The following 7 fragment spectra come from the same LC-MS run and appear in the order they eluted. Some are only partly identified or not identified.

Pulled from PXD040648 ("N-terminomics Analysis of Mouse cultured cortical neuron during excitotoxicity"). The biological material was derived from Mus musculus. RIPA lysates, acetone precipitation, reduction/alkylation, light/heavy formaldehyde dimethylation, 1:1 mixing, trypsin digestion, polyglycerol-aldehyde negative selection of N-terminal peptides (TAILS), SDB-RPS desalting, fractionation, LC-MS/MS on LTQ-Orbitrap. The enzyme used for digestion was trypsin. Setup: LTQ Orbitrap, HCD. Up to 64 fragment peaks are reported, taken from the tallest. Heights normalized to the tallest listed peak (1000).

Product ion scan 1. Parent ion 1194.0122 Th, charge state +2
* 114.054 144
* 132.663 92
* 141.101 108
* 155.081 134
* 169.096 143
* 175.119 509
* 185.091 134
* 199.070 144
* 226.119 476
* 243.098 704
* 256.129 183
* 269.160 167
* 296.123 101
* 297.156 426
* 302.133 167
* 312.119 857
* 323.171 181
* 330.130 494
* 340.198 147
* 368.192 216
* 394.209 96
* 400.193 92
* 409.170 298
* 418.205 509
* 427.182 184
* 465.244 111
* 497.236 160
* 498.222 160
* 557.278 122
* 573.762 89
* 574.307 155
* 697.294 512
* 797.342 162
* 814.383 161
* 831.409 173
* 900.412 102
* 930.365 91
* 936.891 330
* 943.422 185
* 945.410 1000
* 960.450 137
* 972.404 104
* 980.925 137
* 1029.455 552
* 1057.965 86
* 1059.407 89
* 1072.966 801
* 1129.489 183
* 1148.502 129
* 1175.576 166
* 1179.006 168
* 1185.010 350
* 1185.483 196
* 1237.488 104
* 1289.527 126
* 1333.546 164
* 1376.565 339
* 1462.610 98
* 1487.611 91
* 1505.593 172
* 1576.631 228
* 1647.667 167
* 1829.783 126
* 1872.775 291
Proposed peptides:
#1 [+42.0106]-AESPAPGAAAESC[+57.0215]GEEQERGGER	0.99
Explained intensity: 81% | Observed mass: 2386.010 Da
Ions assigned:
* 114.054 144 b1
* 132.663 92 n/a
* 141.101 108 PA-28 internal
* 155.081 134 PG internal
* 169.096 143 PA internal
* 175.119 509 y1
* 185.091 134 SP internal
* 199.070 144 n/a
* 226.119 476 APG internal
* 243.098 704 b2
* 256.129 183 SPA internal
* 269.160 167 n/a
* 296.123 101 n/a
* 297.156 426 APGA internal
* 302.133 167 a3
* 312.119 857 b3-18
* 323.171 181 PAPG internal
* 330.130 494 b3
* 340.198 147 n/a
* 368.192 216 PGAAA internal
* 394.209 96 PAPGA internal
* 400.193 92 y4-18
* 409.170 298 b4-18
* 418.205 509 y4
* 427.182 184 b4
* 465.244 111 PAPGAA internal
* 497.236 160 PGAAAE internal
* 498.222 160 b5
* 557.278 122 y5-17
* 573.762 89 n/a
* 574.307 155 y5
* 697.294 512 y12^2
* 797.342 162 n/a
* 814.383 161 y7-17
* 831.409 173 y7
* 900.412 102 n/a
* 930.365 91 n/a
* 936.891 330 y18-17^2
* 943.422 185 y8-17
* 945.410 1000 y18^2
* 960.450 137 y8
* 972.404 104 y19-17^2
* 980.925 137 y19^2
* 1029.455 552 y20^2
* 1057.965 86 n/a
* 1059.407 89 n/a
* 1072.966 801 y21^2
* 1129.489 183 y10-17
* 1148.502 129 n/a
* 1175.576 166 n/a
* 1179.006 168 n/a
* 1185.010 350 prec-18^2
* 1185.483 196 n/a
* 1237.488 104 n/a
* 1289.527 126 y11-17
* 1333.546 164 n/a
* 1376.565 339 n/a
* 1462.610 98 n/a
* 1487.611 91 n/a
* 1505.593 172 y13-17
* 1576.631 228 y14-17
* 1647.667 167 y15-17
* 1829.783 126 n/a
* 1872.775 291 y18-17

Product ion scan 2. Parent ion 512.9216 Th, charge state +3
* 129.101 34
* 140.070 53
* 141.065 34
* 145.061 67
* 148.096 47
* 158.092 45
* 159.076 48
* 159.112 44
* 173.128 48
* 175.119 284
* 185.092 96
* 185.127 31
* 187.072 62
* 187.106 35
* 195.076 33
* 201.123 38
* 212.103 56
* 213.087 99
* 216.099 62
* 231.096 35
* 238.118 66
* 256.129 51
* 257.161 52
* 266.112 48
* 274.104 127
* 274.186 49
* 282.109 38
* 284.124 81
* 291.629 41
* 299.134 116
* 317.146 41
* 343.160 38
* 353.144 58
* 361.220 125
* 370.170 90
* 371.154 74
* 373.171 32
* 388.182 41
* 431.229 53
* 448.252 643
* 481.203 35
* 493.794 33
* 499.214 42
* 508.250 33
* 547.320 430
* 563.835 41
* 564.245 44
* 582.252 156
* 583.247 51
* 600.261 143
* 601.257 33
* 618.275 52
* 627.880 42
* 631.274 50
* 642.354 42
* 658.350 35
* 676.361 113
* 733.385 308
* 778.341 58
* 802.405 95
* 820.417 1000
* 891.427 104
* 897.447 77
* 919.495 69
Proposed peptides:
#1 ETASQTVSGEVSSVR	0.99
Explained intensity: 73% | Observed mass: 1535.743 Da
Ions assigned:
* 129.101 34 n/a
* 140.070 53 n/a
* 141.065 34 AS-18 internal
* 145.061 67 SG internal
* 148.096 47 n/a
* 158.092 45 y1-17
* 159.076 48 AS internal
* 159.112 44 VS-28 internal
* 173.128 48 TV-28 internal
* 175.119 284 y1
* 185.092 96 n/a
* 185.127 31 n/a
* 187.072 62 GE internal
* 187.106 35 VS internal
* 195.076 33 n/a
* 201.123 38 TV internal
* 212.103 56 n/a
* 213.087 99 b2-18
* 216.099 62 SQ internal
* 231.096 35 b2
* 238.118 66 n/a
* 256.129 51 n/a
* 257.161 52 y2-17
* 266.112 48 n/a
* 274.104 127 SGE internal
* 274.186 49 y2
* 282.109 38 n/a
* 284.124 81 b3-18
* 291.629 41 n/a
* 299.134 116 SQT-18 internal
* 317.146 41 SQT internal
* 343.160 38 n/a
* 353.144 58 n/a
* 361.220 125 y3
* 370.170 90 n/a
* 371.154 74 b4-18
* 373.171 32 VSGE internal
* 388.182 41 TASQ internal
* 431.229 53 y4-17
* 448.252 643 y4
* 481.203 35 n/a
* 493.794 33 n/a
* 499.214 42 b5-18
* 508.250 33 n/a
* 547.320 430 y5
* 563.835 41 n/a
* 564.245 44 n/a
* 582.252 156 n/a
* 583.247 51 n/a
* 600.261 143 b6-18
* 601.257 33 n/a
* 618.275 52 b6
* 627.880 42 n/a
* 631.274 50 n/a
* 642.354 42 n/a
* 658.350 35 y6-18
* 676.361 113 y6
* 733.385 308 y7
* 778.341 58 n/a
* 802.405 95 y8-18
* 820.417 1000 y8
* 891.427 104 n/a
* 897.447 77 n/a
* 919.495 69 n/a

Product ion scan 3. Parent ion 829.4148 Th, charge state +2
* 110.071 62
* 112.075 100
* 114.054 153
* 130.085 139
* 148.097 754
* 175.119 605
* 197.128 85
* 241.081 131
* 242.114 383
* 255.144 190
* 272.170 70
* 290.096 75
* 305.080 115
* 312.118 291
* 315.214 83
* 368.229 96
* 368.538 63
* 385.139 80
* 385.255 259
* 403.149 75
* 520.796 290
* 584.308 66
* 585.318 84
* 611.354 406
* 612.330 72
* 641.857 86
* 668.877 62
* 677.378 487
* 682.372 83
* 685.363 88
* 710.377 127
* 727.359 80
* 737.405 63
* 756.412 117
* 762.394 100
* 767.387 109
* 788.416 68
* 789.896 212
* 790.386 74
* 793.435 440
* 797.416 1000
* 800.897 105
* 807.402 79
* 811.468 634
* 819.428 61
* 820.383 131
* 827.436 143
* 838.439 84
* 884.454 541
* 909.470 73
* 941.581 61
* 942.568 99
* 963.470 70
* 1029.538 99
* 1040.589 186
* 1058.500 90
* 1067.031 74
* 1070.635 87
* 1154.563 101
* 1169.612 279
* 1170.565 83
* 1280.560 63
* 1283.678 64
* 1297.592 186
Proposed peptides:
#1 [+42.0106]-M[+15.9949]DALEKGAVTSGPAPR	0.99
Explained intensity: 42% | Observed mass: 1656.815 Da
Ions assigned:
* 110.071 62 n/a
* 112.075 100 n/a
* 114.054 153 n/a
* 130.085 139 n/a
* 148.097 754 n/a
* 175.119 605 y1
* 197.128 85 n/a
* 241.081 131 b2-64
* 242.114 383 SGP internal
* 255.144 190 y2-17
* 272.170 70 y2
* 290.096 75 n/a
* 305.080 115 b2
* 312.118 291 b3-64
* 315.214 83 n/a
* 368.229 96 n/a
* 368.538 63 n/a
* 385.139 80 n/a
* 385.255 259 n/a
* 403.149 75 n/a
* 520.796 290 y11^2
* 584.308 66 y6
* 585.318 84 y12^2
* 611.354 406 n/a
* 612.330 72 n/a
* 641.857 86 y13^2
* 668.877 62 n/a
* 677.378 487 y14^2
* 682.372 83 n/a
* 685.363 88 y7
* 710.377 127 n/a
* 727.359 80 n/a
* 737.405 63 n/a
* 756.412 117 n/a
* 762.394 100 n/a
* 767.387 109 n/a
* 788.416 68 n/a
* 789.896 212 n/a
* 790.386 74 n/a
* 793.435 440 n/a
* 797.416 1000 prec-64^2
* 800.897 105 n/a
* 807.402 79 n/a
* 811.468 634 n/a
* 819.428 61 n/a
* 820.383 131 n/a
* 827.436 143 n/a
* 838.439 84 y9-17
* 884.454 541 n/a
* 909.470 73 b9-64
* 941.581 61 n/a
* 942.568 99 n/a
* 963.470 70 n/a
* 1029.538 99 n/a
* 1040.589 186 y11
* 1058.500 90 n/a
* 1067.031 74 n/a
* 1070.635 87 n/a
* 1154.563 101 b12-64
* 1169.612 279 y12
* 1170.565 83 n/a
* 1280.560 63 n/a
* 1283.678 64 n/a
* 1297.592 186 b13-18

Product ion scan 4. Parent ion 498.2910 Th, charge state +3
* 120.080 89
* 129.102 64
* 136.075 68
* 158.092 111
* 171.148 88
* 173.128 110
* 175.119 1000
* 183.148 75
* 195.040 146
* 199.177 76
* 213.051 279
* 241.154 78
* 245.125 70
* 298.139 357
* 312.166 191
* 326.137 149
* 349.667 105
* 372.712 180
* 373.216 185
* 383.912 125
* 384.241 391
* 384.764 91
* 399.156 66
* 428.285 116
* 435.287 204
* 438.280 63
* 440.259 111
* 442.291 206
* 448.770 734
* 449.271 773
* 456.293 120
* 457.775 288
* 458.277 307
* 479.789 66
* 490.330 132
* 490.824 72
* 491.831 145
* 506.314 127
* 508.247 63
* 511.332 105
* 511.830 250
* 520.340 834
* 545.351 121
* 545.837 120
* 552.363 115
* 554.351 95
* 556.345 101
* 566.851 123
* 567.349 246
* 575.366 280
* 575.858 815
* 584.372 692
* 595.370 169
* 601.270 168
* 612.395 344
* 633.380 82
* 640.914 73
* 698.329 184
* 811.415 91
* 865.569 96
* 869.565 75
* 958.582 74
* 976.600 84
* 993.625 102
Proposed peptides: not identified
Observed mass: 1491.851 Da

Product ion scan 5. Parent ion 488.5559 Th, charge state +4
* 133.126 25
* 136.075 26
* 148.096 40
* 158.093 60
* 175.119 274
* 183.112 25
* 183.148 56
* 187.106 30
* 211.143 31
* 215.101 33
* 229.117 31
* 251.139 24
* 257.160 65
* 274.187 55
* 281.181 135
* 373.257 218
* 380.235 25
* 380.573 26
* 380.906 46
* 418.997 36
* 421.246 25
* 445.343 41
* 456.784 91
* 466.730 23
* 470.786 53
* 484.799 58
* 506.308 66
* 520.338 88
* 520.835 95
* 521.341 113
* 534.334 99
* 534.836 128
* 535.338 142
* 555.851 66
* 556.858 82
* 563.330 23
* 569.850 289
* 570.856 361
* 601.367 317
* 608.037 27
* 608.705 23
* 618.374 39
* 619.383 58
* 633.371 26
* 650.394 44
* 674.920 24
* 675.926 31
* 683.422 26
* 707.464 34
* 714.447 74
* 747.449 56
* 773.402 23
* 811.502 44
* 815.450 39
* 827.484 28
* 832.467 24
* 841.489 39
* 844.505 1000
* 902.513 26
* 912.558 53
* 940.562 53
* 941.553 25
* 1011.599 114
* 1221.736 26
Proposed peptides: unassigned
Observed mass: 1950.194 Da

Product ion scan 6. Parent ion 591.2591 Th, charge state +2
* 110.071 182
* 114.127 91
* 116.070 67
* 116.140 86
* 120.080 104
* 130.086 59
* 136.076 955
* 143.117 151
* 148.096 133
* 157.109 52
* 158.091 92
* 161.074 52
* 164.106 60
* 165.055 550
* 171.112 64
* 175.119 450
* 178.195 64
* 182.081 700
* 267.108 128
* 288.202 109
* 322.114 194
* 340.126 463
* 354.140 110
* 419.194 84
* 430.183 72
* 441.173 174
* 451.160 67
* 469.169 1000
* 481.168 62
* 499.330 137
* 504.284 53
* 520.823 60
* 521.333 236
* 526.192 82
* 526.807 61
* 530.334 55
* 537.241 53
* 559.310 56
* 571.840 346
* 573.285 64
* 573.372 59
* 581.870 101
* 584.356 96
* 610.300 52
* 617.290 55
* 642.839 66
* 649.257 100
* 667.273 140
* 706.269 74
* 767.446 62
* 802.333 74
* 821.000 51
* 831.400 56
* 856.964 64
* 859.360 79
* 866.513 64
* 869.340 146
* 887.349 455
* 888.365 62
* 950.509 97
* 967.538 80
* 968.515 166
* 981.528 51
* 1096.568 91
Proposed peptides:
#1 DSHEPTYGIY	0.85
#2 something unlisted	0.15
Explained intensity: 52% | Observed mass: 1180.504 Da
Ions assigned:
* 110.071 182 H immonium
* 114.127 91 n/a
* 116.070 67 n/a
* 116.140 86 n/a
* 120.080 104 n/a
* 130.086 59 n/a
* 136.076 955 Y immonium
* 143.117 151 GI-28 internal
* 148.096 133 n/a
* 157.109 52 n/a
* 158.091 92 n/a
* 161.074 52 n/a
* 164.106 60 n/a
* 165.055 550 n/a
* 171.112 64 GI internal
* 175.119 450 n/a
* 178.195 64 n/a
* 182.081 700 y1
* 267.108 128 HE internal
* 288.202 109 n/a
* 322.114 194 b3-18
* 340.126 463 b3
* 354.140 110 SHE internal
* 419.194 84 PTYG internal
* 430.183 72 n/a
* 441.173 174 a4
* 451.160 67 b4-18
* 469.169 1000 b4
* 481.168 62 n/a
* 499.330 137 n/a
* 504.284 53 n/a
* 520.823 60 n/a
* 521.333 236 n/a
* 526.192 82 n/a
* 526.807 61 n/a
* 530.334 55 n/a
* 537.241 53 n/a
* 559.310 56 n/a
* 571.840 346 n/a
* 573.285 64 n/a
* 573.372 59 n/a
* 581.870 101 n/a
* 584.356 96 n/a
* 610.300 52 n/a
* 617.290 55 n/a
* 642.839 66 n/a
* 649.257 100 b6-18
* 667.273 140 b6
* 706.269 74 n/a
* 767.446 62 n/a
* 802.333 74 n/a
* 821.000 51 n/a
* 831.400 56 n/a
* 856.964 64 n/a
* 859.360 79 a8
* 866.513 64 n/a
* 869.340 146 b8-18
* 887.349 455 b8
* 888.365 62 n/a
* 950.509 97 n/a
* 967.538 80 n/a
* 968.515 166 n/a
* 981.528 51 n/a
* 1096.568 91 n/a

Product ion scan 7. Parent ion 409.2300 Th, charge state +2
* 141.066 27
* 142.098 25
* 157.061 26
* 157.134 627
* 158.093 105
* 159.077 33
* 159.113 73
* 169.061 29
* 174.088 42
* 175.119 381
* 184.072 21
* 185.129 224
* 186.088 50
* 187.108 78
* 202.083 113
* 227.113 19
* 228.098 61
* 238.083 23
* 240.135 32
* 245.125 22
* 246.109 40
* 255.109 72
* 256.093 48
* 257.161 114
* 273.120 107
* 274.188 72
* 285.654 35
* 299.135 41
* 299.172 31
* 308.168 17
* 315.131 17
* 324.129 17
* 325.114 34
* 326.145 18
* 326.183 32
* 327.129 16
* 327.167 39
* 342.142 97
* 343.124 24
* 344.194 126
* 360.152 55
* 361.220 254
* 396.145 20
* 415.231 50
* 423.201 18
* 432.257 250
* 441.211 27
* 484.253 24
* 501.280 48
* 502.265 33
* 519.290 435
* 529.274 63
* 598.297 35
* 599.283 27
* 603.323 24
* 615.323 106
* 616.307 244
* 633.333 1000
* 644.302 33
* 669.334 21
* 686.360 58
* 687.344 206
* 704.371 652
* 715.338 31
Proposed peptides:
#1 LANSASVR	0.99
Explained intensity: 86% | Observed mass: 816.445 Da
Ions assigned:
* 141.066 27 SA-18 internal
* 142.098 25 n/a
* 157.061 26 n/a
* 157.134 627 a2
* 158.093 105 y1-17
* 159.077 33 SA internal
* 159.113 73 SV-28 internal
* 169.061 29 n/a
* 174.088 42 NS-28 internal
* 175.119 381 y1
* 184.072 21 NS-18 internal
* 185.129 224 b2
* 186.088 50 AN internal
* 187.108 78 SV internal
* 202.083 113 NS internal
* 227.113 19 n/a
* 228.098 61 SAS-18 internal
* 238.083 23 n/a
* 240.135 32 n/a
* 245.125 22 n/a
* 246.109 40 SAS internal
* 255.109 72 ANS-18 internal
* 256.093 48 n/a
* 257.161 114 y2-17
* 273.120 107 ANS internal
* 274.188 72 y2
* 285.654 35 n/a
* 299.135 41 n/a
* 299.172 31 b3
* 308.168 17 y6-18^2
* 315.131 17 n/a
* 324.129 17 n/a
* 325.114 34 n/a
* 326.145 18 n/a
* 326.183 32 n/a
* 327.129 16 n/a
* 327.167 39 n/a
* 342.142 97 n/a
* 343.124 24 n/a
* 344.194 126 y3-17
* 360.152 55 NSAS internal
* 361.220 254 y3
* 396.145 20 n/a
* 415.231 50 y4-17
* 423.201 18 n/a
* 432.257 250 y4
* 441.211 27 n/a
* 484.253 24 n/a
* 501.280 48 y5-18
* 502.265 33 y5-17
* 519.290 435 y5
* 529.274 63 n/a
* 598.297 35 n/a
* 599.283 27 n/a
* 603.323 24 n/a
* 615.323 106 y6-18
* 616.307 244 y6-17
* 633.333 1000 y6
* 644.302 33 n/a
* 669.334 21 n/a
* 686.360 58 y7-18
* 687.344 206 y7-17
* 704.371 652 y7
* 715.338 31 n/a